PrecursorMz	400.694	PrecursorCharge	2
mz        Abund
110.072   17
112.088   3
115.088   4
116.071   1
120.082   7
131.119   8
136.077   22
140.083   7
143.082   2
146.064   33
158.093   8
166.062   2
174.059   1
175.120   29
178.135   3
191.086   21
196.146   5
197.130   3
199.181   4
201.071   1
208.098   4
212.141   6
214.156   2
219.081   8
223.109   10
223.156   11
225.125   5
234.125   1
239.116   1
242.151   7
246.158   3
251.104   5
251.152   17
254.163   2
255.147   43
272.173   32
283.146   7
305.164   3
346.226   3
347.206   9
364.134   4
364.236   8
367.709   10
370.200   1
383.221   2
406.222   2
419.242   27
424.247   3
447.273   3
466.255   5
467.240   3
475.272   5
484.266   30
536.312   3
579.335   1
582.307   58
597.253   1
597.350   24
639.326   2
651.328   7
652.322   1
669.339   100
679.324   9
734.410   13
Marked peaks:
175.120 y1 +R
272.173 y2 +P
419.242 y3 +F
582.307 y4 +Y
669.339 y5 +S
219.081 b2 +MS
158.093 y1-NH3
254.163 y2-H2O
255.147 y2-NH3
283.146 y4-NH3++
651.328 y5-H2O
201.071 b2-H2O
364.134 b3-H2O
191.086 a2
223.109 internal SY-CO
251.104 internal SY
112.088 immonium R-NH3
120.082 immonium F
136.077 immonium Y
Interpretation: MSYFPR [99%]
Molecular formula: C37H53N9O9S
Theoretical neutral mass: 799.3687 Da
Cleavages seen: 5 of 5
Protein's organism: Homo sapiens
Measured neutral mass: 799.373 Da
Residues whose order the peaks leave open: none

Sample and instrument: The sample was obtained from Homo sapiens. Method used for fragmentation: HCD.